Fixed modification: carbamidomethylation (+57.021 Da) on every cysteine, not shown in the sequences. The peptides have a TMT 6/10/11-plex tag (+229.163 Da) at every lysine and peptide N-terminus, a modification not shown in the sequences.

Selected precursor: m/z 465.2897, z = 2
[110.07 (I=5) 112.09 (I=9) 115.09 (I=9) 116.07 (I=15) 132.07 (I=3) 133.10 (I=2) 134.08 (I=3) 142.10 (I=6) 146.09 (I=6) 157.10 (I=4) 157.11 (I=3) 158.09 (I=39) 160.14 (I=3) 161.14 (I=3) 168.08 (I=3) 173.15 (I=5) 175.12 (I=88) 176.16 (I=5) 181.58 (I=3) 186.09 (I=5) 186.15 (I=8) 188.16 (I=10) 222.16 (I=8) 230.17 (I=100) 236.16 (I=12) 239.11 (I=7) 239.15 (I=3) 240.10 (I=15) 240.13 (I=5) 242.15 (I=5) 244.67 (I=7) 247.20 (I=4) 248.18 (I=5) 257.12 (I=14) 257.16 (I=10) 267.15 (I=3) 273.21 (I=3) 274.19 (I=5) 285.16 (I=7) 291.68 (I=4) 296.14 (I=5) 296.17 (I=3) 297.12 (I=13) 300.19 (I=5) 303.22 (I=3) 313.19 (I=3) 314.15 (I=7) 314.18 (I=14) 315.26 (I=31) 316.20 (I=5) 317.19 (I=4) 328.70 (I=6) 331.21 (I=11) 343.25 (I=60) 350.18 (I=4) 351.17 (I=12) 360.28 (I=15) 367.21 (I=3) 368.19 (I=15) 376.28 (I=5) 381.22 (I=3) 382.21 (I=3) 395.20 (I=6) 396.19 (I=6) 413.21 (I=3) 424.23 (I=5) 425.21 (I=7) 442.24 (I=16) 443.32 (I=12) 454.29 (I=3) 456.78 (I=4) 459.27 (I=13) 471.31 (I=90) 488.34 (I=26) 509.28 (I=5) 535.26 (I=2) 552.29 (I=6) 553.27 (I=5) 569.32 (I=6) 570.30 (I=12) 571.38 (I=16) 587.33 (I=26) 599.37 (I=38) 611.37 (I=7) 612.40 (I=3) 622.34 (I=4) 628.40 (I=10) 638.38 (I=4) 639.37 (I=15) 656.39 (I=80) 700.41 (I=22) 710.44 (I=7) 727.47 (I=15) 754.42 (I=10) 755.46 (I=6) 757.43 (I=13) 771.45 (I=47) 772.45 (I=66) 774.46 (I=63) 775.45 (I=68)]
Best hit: IAGQGVR [uncertain]
Precursor neutral mass: 928.565 Da
Identified fragments: [(175.12, "y(1)"), (274.19, "y(2)"), (331.21, "y(3)"), (459.27, "y(4)"), (587.33, "y(6)"), (343.25, "b(1)"), (471.31, "b(3)"), (599.37, "b(4)"), (656.39, "b(5)"), (755.46, "b(6)"), (157.11, "y(1)-H2O"), (158.09, "y(1)-NH3"), (257.16, "y(2)-NH3"), (314.18, "y(3)-NH3"), (442.24, "y(4)-NH3"), (570.30, "y(6)-NH3"), (638.38, "b(5)-H2O"), (639.37, "b(5)-NH3"), (315.26, "a(1)"), (443.32, "a(3)"), (571.38, "a(4)"), (628.40, "a(5)"), (727.47, "a(6)"), (456.78, "precursor-NH3++"), (157.10, "internal-GV"), (186.09, "internal-GQ"), (257.12, "internal-AGQ"), (285.16, "internal-QGV"), (314.15, "internal-AGQG"), (112.09, "immonium R-NH3"), (230.17, "cleaved tag")]

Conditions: Sample species: Mus musculus. The sample: strain: C57BL/6J background; material: hippocampus; time: postnatal day 20; extract: total proteome (phospho-enrichment flow-through), high-pH reversed-phase fraction; tmt mix: 5 control and 5 Ndr1/2 double knockout hippocampi; fraction: high-pH fraction 4. Digestion protease: trypsin. Mass spectrometer: Orbitrap Eclipse. Fragmentation method: HCD.